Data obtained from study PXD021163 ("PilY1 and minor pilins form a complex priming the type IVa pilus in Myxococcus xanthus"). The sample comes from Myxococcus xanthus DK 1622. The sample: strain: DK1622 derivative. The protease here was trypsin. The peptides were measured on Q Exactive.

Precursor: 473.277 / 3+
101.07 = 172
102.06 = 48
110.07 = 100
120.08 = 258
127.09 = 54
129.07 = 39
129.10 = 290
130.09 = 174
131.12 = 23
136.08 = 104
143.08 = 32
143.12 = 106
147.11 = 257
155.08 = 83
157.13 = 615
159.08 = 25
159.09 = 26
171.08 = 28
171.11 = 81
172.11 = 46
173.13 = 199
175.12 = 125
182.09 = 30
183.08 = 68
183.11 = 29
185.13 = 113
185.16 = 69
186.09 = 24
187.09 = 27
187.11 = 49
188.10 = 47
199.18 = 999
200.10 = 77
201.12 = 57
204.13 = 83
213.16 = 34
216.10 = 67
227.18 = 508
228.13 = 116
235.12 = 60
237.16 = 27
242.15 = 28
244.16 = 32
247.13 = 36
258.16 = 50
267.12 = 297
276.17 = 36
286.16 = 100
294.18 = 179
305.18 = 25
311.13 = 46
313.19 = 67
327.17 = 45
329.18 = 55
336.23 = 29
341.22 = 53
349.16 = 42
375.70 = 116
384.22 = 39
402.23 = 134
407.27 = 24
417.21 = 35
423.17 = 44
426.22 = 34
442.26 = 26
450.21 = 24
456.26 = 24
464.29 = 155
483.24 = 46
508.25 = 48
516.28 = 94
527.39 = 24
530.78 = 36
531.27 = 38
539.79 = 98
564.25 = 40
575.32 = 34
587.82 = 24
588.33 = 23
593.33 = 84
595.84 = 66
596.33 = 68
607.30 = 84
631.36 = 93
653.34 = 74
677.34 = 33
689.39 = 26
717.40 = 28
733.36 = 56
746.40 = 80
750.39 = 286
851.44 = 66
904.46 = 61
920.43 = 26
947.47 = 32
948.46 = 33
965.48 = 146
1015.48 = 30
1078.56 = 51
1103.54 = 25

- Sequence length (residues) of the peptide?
  Residues: 13.

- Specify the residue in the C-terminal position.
  Residue: lysine (K).

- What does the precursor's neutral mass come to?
  With 1.00728 as the proton mass, (m/z − 1.00728) × 3 = 1416.809 Da.

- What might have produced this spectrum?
  LLILNTPHNPTGK
Match probability: 0.99

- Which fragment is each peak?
  110.07: imm(H), 129.10: y1-H2O, 130.09: y1-NH3, 147.11: y1, 159.08: int. TG, 187.11: y2-NH3, 188.10: int. NT-CO, 199.18: a2, 204.13: y2, 216.10: int. NT, 227.18: b2, 228.13: int. LN, 235.12: int. PH, 305.18: y3, 327.17: y6 2+, 329.18: int. LNT, 341.22: int. ILN, 349.16: int. PHN, 375.70: y7 2+, 384.22: y4-H2O, 402.23: y4, 417.21: y8-H2O 2+, 426.22: y8 2+, 442.26: int. ILNT, 450.21: int. NTPH, 483.24: y9 2+, 516.28: y5, 530.78: y10-H2O 2+, 531.27: y10-NH3 2+, 539.79: y10 2+, 596.33: y11 2+, 653.34: y6, 733.36: y7-NH3, 750.39: y7, 851.44: y8, 947.47: y9-H2O, 948.46: y9-NH3, 965.48: y9, 1078.56: y10

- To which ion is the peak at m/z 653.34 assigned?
  For m/z 653.34, the assignment is y6: the last 6 residues (HNPTGK), charge 1+.

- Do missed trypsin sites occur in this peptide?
  None present.

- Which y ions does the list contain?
  y1, y2, y3, y4, y5, y6, y7, y8, y9, y10 and y11.

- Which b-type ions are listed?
  b2.